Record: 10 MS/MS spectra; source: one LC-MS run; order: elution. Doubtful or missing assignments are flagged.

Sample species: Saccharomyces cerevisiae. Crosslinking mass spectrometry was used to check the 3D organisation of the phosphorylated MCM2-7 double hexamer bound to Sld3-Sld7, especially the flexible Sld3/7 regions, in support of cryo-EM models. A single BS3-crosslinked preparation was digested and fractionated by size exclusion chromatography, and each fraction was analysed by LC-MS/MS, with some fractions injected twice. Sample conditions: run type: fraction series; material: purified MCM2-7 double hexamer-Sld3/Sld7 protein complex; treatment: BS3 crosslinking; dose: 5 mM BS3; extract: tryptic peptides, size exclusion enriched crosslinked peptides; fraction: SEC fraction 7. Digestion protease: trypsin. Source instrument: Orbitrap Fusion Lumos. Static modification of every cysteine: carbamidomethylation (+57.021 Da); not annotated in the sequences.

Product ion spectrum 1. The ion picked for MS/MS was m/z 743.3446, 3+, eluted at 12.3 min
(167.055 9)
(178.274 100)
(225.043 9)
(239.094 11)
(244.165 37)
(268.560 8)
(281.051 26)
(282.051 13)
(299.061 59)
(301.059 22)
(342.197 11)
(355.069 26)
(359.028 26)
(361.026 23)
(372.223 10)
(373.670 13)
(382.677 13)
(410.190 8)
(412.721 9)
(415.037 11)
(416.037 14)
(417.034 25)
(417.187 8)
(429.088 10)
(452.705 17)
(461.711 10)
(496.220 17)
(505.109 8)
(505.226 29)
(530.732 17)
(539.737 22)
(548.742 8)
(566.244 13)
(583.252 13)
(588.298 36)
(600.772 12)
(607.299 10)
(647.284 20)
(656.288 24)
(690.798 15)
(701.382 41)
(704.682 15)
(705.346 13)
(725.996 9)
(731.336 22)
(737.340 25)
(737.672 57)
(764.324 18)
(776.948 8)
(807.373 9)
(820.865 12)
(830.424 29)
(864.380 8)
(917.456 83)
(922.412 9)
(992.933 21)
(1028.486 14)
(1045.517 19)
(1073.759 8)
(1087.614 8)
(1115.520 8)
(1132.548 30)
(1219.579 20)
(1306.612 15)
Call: KRS[+79.9663]NPTSASSSQSELSEQPK, high; or KRSNPT[+79.9663]SASSSQSELSEQPK, very low
Calculated monoisotopic mass: 2227.0118 Da
Species: Saccharomyces cerevisiae
Fragment assignments for the first candidate:
(167.055 9) n/a
(178.274 100) n/a
(225.043 9) n/a
(239.094 11) n/a
(244.165 37) y2+
(268.560 8) n/a
(281.051 26) n/a
(282.051 13) internal S[+79.9663]N
(299.061 59) n/a
(301.059 22) n/a
(342.197 11) n/a
(355.069 26) n/a
(359.028 26) n/a
(361.026 23) n/a
(372.223 10) y3+
(373.670 13) b6-H2O++
(382.677 13) b6++
(410.190 8) n/a
(412.721 9) b8-H3PO4++
(415.037 11) n/a
(416.037 14) n/a
(417.034 25) n/a
(417.187 8) b7-H2O++
(429.088 10) n/a
(452.705 17) b8-H2O++
(461.711 10) b8++
(496.220 17) b9-H2O++
(505.109 8) n/a
(505.226 29) b9++
(530.732 17) n/a
(539.737 22) b10-H2O++
(548.742 8) b10++
(566.244 13) b4+
(583.252 13) b11-H2O++
(588.298 36) y5+
(600.772 12) n/a
(607.299 10) b12-H3PO4++
(647.284 20) b12-H2O++
(656.288 24) b12++
(690.798 15) b13-H2O++
(701.382 41) y6+
(704.682 15) n/a
(705.346 13) n/a
(725.996 9) n/a
(731.336 22) n/a
(737.340 25) precursor-H2O+++
(737.672 57) precursor-NH3+++
(764.324 18) b14++
(776.948 8) n/a
(807.373 9) n/a
(820.865 12) b15++
(830.424 29) y7+
(864.380 8) b16++
(917.456 83) y8+
(922.412 9) b8+
(992.933 21) b18++
(1028.486 14) y9-NH3+
(1045.517 19) y9+
(1073.759 8) n/a
(1087.614 8) n/a
(1115.520 8) y10-NH3+
(1132.548 30) y10+
(1219.579 20) y11+
(1306.612 15) y12+

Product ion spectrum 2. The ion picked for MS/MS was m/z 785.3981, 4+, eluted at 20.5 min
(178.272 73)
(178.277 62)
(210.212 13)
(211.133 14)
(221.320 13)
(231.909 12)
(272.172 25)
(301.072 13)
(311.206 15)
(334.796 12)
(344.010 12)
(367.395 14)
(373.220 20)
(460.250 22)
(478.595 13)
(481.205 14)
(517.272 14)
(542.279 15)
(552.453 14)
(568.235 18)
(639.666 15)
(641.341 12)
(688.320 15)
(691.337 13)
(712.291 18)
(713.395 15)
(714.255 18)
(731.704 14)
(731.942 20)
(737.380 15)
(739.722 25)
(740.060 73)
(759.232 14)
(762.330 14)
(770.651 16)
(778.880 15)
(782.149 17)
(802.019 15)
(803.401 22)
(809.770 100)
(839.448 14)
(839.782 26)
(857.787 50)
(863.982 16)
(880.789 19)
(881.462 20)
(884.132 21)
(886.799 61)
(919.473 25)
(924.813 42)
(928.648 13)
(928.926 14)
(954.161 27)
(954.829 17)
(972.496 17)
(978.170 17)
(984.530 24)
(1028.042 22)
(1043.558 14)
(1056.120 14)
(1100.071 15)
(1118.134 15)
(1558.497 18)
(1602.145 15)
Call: no reliable match

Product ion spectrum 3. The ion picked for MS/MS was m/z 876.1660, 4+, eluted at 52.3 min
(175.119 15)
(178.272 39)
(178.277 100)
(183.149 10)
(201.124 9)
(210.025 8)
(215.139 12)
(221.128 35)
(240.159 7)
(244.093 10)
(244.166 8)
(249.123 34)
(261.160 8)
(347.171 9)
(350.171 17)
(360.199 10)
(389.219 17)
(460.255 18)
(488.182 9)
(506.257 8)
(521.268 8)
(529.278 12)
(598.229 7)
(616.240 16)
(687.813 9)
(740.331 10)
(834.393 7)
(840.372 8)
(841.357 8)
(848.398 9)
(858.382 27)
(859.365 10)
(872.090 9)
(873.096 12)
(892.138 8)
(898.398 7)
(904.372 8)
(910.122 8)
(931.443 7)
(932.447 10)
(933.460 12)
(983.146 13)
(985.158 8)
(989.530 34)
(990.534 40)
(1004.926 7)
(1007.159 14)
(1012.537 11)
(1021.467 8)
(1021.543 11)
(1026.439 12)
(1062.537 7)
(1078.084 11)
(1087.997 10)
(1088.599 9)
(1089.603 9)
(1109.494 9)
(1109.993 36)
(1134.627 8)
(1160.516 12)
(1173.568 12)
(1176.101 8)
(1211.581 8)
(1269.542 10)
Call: unidentified

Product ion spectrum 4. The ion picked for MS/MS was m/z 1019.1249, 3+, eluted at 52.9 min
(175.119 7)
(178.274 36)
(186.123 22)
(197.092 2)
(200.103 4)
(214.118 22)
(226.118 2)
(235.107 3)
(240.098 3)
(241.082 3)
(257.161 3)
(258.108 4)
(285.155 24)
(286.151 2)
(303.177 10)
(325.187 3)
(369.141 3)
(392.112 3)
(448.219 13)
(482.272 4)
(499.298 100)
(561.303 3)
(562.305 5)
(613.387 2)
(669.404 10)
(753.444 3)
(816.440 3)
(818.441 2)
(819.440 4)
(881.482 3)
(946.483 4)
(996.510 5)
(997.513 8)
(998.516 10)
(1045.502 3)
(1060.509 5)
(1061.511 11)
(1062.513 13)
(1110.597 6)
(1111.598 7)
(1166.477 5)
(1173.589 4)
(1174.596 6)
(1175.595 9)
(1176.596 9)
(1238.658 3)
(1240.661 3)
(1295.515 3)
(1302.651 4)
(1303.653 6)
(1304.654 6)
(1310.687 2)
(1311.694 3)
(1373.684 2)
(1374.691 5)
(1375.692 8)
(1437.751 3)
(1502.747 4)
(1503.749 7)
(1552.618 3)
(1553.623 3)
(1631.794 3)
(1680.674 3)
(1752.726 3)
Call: not identified

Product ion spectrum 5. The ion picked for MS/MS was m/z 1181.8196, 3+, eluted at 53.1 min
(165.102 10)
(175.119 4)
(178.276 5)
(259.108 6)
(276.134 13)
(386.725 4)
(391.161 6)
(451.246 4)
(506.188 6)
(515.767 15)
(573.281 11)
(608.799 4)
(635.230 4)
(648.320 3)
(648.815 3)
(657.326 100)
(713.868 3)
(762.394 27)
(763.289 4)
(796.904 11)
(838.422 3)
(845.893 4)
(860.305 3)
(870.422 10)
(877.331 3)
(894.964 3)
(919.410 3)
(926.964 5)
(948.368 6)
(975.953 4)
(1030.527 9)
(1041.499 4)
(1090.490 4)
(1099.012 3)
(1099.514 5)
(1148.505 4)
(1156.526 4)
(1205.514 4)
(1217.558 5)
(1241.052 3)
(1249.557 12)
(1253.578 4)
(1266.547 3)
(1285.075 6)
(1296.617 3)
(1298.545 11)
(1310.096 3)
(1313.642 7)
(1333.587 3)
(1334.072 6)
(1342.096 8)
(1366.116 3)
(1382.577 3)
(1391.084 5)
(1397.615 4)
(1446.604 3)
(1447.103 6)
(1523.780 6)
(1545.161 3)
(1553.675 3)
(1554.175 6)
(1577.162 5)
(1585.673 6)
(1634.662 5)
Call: FQDDEQNAGEDDNDIM[+15.9949]S[+79.9663]PLPADEEAELQRR, very high
Calculated monoisotopic mass: 3542.4417 Da
Species: Saccharomyces cerevisiae
Fragment assignments:
(165.102 10) n/a
(175.119 4) y1+
(178.276 5) n/a
(259.108 6) b2-NH3+
(276.134 13) b2+
(386.725 4) y6++
(391.161 6) b3+
(451.246 4) y7++
(506.188 6) b4+
(515.767 15) y8++
(573.281 11) y9++
(608.799 4) y10++
(635.230 4) b5+
(648.320 3) y11-H2O++
(648.815 3) y11-NH3++
(657.326 100) y11++
(713.868 3) y12++
(762.394 27) y13++
(763.289 4) b6+
(796.904 11) y14-H3PO4++
(838.422 3) n/a
(845.893 4) y14++
(860.305 3) b7-NH3+
(870.422 10) y15-H3PO4++
(877.331 3) b7+
(894.964 3) n/a
(919.410 3) y15++
(926.964 5) y16-H3PO4++
(948.368 6) b8+
(975.953 4) y16++
(1030.527 9) y8+
(1041.499 4) y18-H3PO4++
(1090.490 4) y18++
(1099.012 3) y19-H3PO4++
(1099.514 5) y19-H3PO4++ isotope
(1148.505 4) n/a
(1156.526 4) y20-H3PO4++
(1205.514 4) y20++
(1217.558 5) n/a
(1241.052 3) n/a
(1249.557 12) y22-H3PO4++
(1253.578 4) n/a
(1266.547 3) y22-CH4SO++
(1285.075 6) y23-H3PO4++
(1296.617 3) y11-NH3+
(1298.545 11) y22++
(1310.096 3) n/a
(1313.642 7) y11+
(1333.587 3) n/a
(1334.072 6) y23++
(1342.096 8) y24-H3PO4++
(1366.116 3) n/a
(1382.577 3) y24-NH3++
(1391.084 5) y24++
(1397.615 4) n/a
(1446.604 3) y25-NH3++
(1447.103 6) y25-NH3++ isotope
(1523.780 6) y13+
(1545.161 3) y27-CH4SO++
(1553.675 3) n/a
(1554.175 6) n/a
(1577.162 5) y27++
(1585.673 6) y28-H3PO4++
(1634.662 5) y28++

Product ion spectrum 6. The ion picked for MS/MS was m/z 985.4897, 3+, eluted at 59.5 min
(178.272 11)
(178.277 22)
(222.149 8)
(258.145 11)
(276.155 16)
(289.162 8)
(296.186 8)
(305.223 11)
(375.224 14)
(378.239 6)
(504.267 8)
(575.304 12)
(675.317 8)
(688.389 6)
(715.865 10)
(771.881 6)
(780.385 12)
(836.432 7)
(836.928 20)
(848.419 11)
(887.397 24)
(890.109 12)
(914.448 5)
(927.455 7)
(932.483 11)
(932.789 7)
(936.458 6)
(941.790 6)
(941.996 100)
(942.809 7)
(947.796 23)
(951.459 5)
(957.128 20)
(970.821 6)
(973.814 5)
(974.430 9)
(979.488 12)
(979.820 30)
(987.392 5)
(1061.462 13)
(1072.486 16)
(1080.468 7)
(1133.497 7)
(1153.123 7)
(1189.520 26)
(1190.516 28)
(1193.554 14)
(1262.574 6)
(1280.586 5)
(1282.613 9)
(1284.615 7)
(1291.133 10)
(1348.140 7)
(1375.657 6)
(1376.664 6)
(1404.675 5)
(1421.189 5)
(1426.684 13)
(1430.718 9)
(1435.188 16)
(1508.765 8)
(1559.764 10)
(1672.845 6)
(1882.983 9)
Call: no confident match

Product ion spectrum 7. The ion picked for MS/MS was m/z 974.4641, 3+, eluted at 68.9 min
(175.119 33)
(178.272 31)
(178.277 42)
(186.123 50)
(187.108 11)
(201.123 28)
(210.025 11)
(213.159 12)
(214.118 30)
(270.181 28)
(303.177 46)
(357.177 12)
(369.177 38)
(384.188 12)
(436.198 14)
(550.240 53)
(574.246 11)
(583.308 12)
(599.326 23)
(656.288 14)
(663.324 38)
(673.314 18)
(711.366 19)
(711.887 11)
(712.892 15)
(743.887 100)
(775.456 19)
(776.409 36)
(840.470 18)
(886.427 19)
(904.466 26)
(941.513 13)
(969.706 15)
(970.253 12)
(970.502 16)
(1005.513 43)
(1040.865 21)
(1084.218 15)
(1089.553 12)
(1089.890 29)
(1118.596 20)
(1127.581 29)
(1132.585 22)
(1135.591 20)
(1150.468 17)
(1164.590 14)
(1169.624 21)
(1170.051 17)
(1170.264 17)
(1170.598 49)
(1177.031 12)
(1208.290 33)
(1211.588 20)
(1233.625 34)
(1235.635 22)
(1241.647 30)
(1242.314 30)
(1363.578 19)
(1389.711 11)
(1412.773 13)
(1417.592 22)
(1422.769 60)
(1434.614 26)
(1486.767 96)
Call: not identified

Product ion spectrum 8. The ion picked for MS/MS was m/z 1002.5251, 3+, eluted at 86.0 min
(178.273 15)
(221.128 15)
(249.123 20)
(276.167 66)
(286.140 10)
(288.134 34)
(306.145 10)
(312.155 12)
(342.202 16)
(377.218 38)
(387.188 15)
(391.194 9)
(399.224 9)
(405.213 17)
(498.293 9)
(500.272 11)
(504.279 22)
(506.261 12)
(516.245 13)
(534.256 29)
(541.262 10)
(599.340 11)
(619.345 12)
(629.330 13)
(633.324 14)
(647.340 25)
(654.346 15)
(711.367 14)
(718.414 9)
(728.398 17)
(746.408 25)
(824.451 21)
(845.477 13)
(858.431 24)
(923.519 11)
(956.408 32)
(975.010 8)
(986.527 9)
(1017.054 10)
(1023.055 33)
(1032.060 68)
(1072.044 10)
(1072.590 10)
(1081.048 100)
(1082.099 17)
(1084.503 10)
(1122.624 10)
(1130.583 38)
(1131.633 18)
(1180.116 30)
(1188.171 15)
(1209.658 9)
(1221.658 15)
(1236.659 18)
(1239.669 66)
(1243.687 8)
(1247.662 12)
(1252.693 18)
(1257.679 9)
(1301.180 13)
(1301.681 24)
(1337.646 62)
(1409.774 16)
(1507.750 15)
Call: FTGVEIVVPDVTQLGLPGVKPS[+79.9663]STLDTR, low; or FTGVEIVVPDVTQLGLPGVKPSS[+79.9663]TLDTR, low; or FTGVEIVVPDVTQLGLPGVKPSST[+79.9663]LDTR, very low
Species: Saccharomyces cerevisiae
Fragment assignments for the first candidate:
(178.273 15) n/a
(221.128 15) a2+
(249.123 20) b2+
(276.167 66) y2+
(286.140 10) internal GVE
(288.134 34) b3-H2O+
(306.145 10) b3+
(312.155 12) internal VPD
(342.202 16) internal VEI
(377.218 38) a4+
(387.188 15) internal TGVE
(391.194 9) y3+
(399.224 9) internal GVEI
(405.213 17) b4+
(498.293 9) n/a
(500.272 11) n/a
(504.279 22) y4+
(506.261 12) a5+
(516.245 13) b5-H2O+
(534.256 29) b5+
(541.262 10) internal PDVTQ
(599.340 11) n/a
(619.345 12) a6+
(629.330 13) b6-H2O+
(633.324 14) n/a
(647.340 25) b6+
(654.346 15) internal PDVTQL
(711.367 14) n/a
(718.414 9) a7+
(728.398 17) b7-H2O+
(746.408 25) b7+
(824.451 21) n/a
(845.477 13) b8+
(858.431 24) y8-H3PO4+
(923.519 11) n/a
(956.408 32) y8+
(975.010 8) y18++
(986.527 9) y9-H3PO4+
(1017.054 10) n/a
(1023.055 33) n/a
(1032.060 68) y20-H3PO4++
(1072.044 10) y20-H2O++
(1072.590 10) n/a
(1081.048 100) y20++
(1082.099 17) n/a
(1084.503 10) y9+
(1122.624 10) n/a
(1130.583 38) y21++
(1131.633 18) n/a
(1180.116 30) y22++
(1188.171 15) n/a
(1209.658 9) n/a
(1221.658 15) n/a
(1236.659 18) y23++
(1239.669 66) b12-H2O+
(1243.687 8) n/a
(1247.662 12) n/a
(1252.693 18) n/a
(1257.679 9) b12+
(1301.180 13) y24++
(1301.681 24) y24++ isotope
(1337.646 62) y12+
(1409.774 16) y14-H3PO4+
(1507.750 15) y14+

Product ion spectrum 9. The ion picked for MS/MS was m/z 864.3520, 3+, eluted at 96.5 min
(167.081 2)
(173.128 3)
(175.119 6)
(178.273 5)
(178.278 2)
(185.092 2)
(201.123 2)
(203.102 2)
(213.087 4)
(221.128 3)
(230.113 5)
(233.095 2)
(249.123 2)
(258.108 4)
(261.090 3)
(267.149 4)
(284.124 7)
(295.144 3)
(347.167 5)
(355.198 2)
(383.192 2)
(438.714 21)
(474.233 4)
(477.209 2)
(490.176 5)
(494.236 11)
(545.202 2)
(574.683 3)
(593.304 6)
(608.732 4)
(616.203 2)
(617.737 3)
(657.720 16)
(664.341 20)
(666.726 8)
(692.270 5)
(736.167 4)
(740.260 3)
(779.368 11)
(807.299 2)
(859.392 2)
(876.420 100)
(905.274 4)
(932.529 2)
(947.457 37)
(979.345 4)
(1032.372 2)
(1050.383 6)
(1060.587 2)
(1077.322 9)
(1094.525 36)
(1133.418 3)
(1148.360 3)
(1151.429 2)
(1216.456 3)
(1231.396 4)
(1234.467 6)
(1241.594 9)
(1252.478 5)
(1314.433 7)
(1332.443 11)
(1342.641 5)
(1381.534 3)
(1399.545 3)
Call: MEGS[+79.9663]TGFDGDATTFFAPDAVFGDR, moderate; or MEGST[+79.9663]GFDGDATTFFAPDAVFGDR, very low
Species: Saccharomyces cerevisiae
Fragment assignments for the first candidate:
(167.081 2) n/a
(173.128 3) n/a
(175.119 6) y1+
(178.273 5) n/a
(178.278 2) n/a
(185.092 2) internal PD-CO
(201.123 2) n/a
(203.102 2) internal TT
(213.087 4) internal PD
(221.128 3) internal TF-CO
(230.113 5) n/a
(233.095 2) a2+
(249.123 2) internal TF
(258.108 4) n/a
(261.090 3) b2+
(267.149 4) internal FF-CO
(284.124 7) internal APD
(295.144 3) internal FF
(347.167 5) y3+
(355.198 2) n/a
(383.192 2) internal PDAV
(438.714 21) y8++
(474.233 4) y9++
(477.209 2) y4-NH3+
(490.176 5) n/a
(494.236 11) y4+
(545.202 2) b6-H3PO4+
(574.683 3) n/a
(593.304 6) y5+
(608.732 4) n/a
(616.203 2) n/a
(617.737 3) n/a
(657.720 16) n/a
(664.341 20) y6+
(666.726 8) n/a
(692.270 5) b7-H3PO4+
(736.167 4) n/a
(740.260 3) n/a
(779.368 11) y7+
(807.299 2) b8-H3PO4+
(859.392 2) y8-NH3+
(876.420 100) y8+
(905.274 4) b8+
(932.529 2) n/a
(947.457 37) y9+
(979.345 4) b10-H3PO4+
(1032.372 2) n/a
(1050.383 6) b11-H3PO4+
(1060.587 2) n/a
(1077.322 9) b10+
(1094.525 36) y10+
(1133.418 3) n/a
(1148.360 3) b11+
(1151.429 2) b12-H3PO4+
(1216.456 3) n/a
(1231.396 4) b12-H2O+
(1234.467 6) n/a
(1241.594 9) y11+
(1252.478 5) b13-H3PO4+
(1314.433 7) n/a
(1332.443 11) b13-H2O+
(1342.641 5) y12+
(1381.534 3) n/a
(1399.545 3) b14-H3PO4+

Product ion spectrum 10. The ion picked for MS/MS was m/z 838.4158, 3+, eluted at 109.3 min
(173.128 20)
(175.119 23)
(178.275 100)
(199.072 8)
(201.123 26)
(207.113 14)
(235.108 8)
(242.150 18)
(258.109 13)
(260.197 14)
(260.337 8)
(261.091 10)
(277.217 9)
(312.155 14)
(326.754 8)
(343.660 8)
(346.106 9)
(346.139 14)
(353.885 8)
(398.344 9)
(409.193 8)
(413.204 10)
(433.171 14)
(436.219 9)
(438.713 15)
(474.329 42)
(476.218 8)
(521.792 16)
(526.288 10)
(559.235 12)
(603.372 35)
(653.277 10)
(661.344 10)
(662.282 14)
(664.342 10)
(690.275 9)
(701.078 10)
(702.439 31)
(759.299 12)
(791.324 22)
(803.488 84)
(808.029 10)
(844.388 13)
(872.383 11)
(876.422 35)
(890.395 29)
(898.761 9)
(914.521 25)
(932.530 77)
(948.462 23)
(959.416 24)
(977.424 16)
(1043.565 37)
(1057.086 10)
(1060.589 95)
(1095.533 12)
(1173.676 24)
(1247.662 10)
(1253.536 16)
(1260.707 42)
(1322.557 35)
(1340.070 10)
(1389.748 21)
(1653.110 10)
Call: ISMGSGEEVSFESLQETVETLLK, very high
Calculated monoisotopic mass: 2512.2255 Da
Species: Saccharomyces cerevisiae
Fragment assignments:
(173.128 20) a2+
(175.119 23) n/a
(178.275 100) n/a
(199.072 8) n/a
(201.123 26) b2+
(207.113 14) internal SF-CO
(235.108 8) internal SF
(242.150 18) internal LQ
(258.109 13) internal QE
(260.197 14) y2+
(260.337 8) n/a
(261.091 10) n/a
(277.217 9) n/a
(312.155 14) n/a
(326.754 8) n/a
(343.660 8) n/a
(346.106 9) n/a
(346.139 14) n/a
(353.885 8) n/a
(398.344 9) n/a
(409.193 8) n/a
(413.204 10) n/a
(433.171 14) n/a
(436.219 9) n/a
(438.713 15) n/a
(474.329 42) y4+
(476.218 8) b5+
(521.792 16) y9-H2O++
(526.288 10) n/a
(559.235 12) n/a
(603.372 35) y5+
(653.277 10) n/a
(661.344 10) n/a
(662.282 14) b7+
(664.342 10) n/a
(690.275 9) n/a
(701.078 10) n/a
(702.439 31) y6+
(759.299 12) n/a
(791.324 22) b8+
(803.488 84) y7+
(808.029 10) n/a
(844.388 13) n/a
(872.383 11) b9-H2O+
(876.422 35) n/a
(890.395 29) b9+
(898.761 9) n/a
(914.521 25) y8-H2O+
(932.530 77) y8+
(948.462 23) n/a
(959.416 24) b10-H2O+
(977.424 16) b10+
(1043.565 37) y9-NH3+
(1057.086 10) n/a
(1060.589 95) y9+
(1095.533 12) n/a
(1173.676 24) y10+
(1247.662 10) n/a
(1253.536 16) b12+
(1260.707 42) y11+
(1322.557 35) b13-H2O+
(1340.070 10) n/a
(1389.748 21) y12+
(1653.110 10) n/a